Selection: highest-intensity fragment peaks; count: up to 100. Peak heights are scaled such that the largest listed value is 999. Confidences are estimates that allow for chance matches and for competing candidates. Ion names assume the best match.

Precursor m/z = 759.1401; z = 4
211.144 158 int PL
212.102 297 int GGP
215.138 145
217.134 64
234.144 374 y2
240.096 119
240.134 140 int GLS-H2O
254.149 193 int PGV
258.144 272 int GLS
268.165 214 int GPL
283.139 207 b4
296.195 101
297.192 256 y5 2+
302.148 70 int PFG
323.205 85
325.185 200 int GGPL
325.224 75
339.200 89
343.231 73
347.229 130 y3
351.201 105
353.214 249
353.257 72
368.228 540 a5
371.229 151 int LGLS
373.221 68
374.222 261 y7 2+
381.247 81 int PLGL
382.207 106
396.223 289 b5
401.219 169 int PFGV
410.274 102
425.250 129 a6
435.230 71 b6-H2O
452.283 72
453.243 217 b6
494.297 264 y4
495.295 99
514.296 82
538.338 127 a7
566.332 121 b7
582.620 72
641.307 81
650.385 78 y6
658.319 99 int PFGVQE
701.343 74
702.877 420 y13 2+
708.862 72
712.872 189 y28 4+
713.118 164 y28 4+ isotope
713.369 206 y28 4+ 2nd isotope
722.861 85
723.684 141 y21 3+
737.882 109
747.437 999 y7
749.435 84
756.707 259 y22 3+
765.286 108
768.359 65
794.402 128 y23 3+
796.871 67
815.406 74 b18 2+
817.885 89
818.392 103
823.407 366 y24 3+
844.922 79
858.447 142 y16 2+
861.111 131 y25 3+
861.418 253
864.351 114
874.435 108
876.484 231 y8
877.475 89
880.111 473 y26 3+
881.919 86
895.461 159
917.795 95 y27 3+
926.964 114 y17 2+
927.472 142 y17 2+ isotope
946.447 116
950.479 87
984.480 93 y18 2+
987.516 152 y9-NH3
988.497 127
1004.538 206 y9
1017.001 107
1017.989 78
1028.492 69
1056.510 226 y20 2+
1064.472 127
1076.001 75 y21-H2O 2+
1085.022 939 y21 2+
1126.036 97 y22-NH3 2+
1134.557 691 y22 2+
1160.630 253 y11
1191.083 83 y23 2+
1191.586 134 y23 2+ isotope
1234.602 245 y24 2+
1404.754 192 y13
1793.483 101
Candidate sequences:
1. AGGPLGLSIVGGSDHSSHPFGVQEPGVFISK | high
Mods: none | Molecular formula: C136H209N37O42 | Precursor mass error: -1.4 ppm | Cleavages seen: 22 of 30 | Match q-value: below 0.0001 | From protein: Protein scribble homolog (SCRIB, Q14160) | Location: 1010-1040 | Protein's organism: Homo sapiens | Measured neutral mass: 3032.531 Da | Order taken from the database: A1-G3, G12-S13, S16-H18, P19-F20, G21-V22, S30-K31

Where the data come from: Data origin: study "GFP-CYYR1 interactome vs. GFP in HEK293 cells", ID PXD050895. Sample organism: Homo sapiens. Sample details: strain: HEK293; material: cell lysate; extract: GFP-Trap affinity pull-down. The digest was prepared with trypsin. Data were collected with HCD fragmentation on Q Exactive HF-X.